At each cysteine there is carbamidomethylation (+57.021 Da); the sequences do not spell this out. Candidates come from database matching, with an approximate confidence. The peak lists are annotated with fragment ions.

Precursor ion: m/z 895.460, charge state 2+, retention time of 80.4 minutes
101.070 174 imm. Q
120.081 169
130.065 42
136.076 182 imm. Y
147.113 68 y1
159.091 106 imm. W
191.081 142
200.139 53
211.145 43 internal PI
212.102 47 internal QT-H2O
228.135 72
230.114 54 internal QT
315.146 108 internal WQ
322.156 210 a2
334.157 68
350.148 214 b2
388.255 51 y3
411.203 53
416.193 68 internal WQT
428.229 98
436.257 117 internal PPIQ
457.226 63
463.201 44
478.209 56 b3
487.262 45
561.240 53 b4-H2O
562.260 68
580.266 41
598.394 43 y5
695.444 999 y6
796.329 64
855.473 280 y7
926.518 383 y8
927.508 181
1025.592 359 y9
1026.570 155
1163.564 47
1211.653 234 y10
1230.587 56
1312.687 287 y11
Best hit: YWQTWVACPPIQIK
How sure: 99%
Elemental formula: C86H124N20O20S; Calculated monoisotopic mass: 1788.9021 Da; Neutral mass: 1788.905 Da; Order taken from the database: Y1-W2, P10-I11, Q12-I13

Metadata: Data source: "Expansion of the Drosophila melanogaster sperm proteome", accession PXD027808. Species: Drosophila melanogaster. Sample conditions: strain: w1118; material: sperm from seminal vesicles; time: 7 days old; medium: cornmeal medium. The proteins underwent trypsin digestion. Data were collected on Q Exactive.